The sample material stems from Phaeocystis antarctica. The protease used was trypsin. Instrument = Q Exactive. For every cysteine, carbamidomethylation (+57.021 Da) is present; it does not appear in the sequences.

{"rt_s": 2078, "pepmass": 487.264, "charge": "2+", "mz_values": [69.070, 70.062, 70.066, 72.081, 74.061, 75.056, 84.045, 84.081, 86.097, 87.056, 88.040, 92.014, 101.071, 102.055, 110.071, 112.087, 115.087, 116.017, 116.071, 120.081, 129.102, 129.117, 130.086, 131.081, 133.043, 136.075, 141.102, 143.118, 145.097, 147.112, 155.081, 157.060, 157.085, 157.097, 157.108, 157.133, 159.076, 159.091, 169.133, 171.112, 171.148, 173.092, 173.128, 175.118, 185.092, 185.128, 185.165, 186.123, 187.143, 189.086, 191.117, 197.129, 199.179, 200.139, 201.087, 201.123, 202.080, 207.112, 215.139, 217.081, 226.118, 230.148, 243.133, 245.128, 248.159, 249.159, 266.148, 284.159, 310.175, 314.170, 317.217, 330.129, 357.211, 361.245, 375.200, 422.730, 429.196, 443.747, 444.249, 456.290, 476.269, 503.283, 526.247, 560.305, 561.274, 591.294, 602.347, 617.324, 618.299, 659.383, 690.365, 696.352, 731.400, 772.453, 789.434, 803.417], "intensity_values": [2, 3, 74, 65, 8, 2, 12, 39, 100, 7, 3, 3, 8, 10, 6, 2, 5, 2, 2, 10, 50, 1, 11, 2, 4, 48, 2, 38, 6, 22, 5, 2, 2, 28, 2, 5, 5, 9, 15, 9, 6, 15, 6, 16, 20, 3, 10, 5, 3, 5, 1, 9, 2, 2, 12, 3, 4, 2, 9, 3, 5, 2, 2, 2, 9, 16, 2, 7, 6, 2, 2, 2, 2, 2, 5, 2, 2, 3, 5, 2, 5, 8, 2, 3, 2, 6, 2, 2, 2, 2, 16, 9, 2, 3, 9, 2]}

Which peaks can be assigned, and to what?
147.11 y1
248.16 y2
361.25 y3
476.27 y4
591.29 y5
690.37 y6
789.43 y7
443.75 y8^2+
185.09 b2
284.16 b3
129.10 y1-18
130.09 y1-17
230.15 y2-18
266.15 b3-18
157.10 a2
169.13 internal PV-28
187.14 internal LT-28
197.13 internal PV
215.14 internal LT
314.17 internal VVD
330.13 internal VDD
429.20 internal VVDD
526.25 internal PVVDD
70.07 immonium P
72.08 immonium V
74.06 immonium T
84.08 immonium K-17
86.10 immonium L/I
88.04 immonium D

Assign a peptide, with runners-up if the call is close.
SPVVDDLTK
Certainty: 99%
Also possible: n/a

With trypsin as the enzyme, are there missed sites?
No, none.